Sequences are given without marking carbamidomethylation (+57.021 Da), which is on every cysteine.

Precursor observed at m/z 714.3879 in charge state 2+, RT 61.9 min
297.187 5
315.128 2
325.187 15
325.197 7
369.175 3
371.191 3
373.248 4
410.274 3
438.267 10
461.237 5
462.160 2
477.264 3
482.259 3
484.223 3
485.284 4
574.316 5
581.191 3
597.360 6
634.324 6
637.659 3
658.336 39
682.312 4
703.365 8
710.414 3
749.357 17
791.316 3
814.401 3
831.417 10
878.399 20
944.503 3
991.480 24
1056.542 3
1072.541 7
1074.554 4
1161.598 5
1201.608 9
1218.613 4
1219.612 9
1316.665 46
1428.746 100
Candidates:
1. LLEQLQELGQEK (probable, 90%)
PTMs: none
Elemental formula: C62H106N16O22
Precursor error: -3.9 ppm
Backbone bonds with an ion: 6 of 11
Taxon: Bos taurus
Residues whose order the peaks leave open: E3-Q4, G9-K12
Ion assignments:
- 461.237: y4
- 574.316: y5
- 703.365: y6
- 831.417: y7
- 944.503: y8
- 1201.608: y10
- 597.360: b5
- 814.401: y7-NH3
Likely co-fragmented peptide: IPGGIIEDSCVLR/2 at m/z 714.88, with b4 325.187, b5 438.267, y6 749.357, y7 878.399, y10 1161.598, y11 1218.613

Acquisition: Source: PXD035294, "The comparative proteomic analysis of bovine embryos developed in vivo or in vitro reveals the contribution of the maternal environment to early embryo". Sampled organism(s): Bos taurus. Protease for the digest: trypsin. The measurements were made on timsTOF.